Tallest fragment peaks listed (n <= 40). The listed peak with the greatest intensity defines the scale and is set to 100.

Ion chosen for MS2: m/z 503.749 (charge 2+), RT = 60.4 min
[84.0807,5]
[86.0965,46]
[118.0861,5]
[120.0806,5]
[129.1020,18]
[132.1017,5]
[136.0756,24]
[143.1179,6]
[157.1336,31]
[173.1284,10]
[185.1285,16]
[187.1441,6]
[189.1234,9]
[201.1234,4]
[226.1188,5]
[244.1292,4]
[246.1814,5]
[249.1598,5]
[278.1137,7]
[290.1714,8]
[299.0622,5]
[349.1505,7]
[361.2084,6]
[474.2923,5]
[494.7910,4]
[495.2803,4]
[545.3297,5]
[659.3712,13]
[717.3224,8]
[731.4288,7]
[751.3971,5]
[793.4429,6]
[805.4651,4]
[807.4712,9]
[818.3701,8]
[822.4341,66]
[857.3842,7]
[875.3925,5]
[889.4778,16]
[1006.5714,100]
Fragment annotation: imm(L/I) 86.10, y1 132.10, a2 157.13, b2 185.13, y2 189.12, y3 290.17, b7 717.32, b8 818.37, b9-H2O 857.38, b9 875.39
Peptide call: ALM[+15.9949]NDGVTGL (0.90)
PTMs: oxidation on M3
Intensity explained: 28%
Taxon: Homo sapiens
Observed mass: 1005.483 Da
Residues whose order the peaks leave open: A1-L2, M3-V7

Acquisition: Sample organism: Homo sapiens. Peptides analyzed as is, no protease digest. Recorded on Orbitrap Fusion.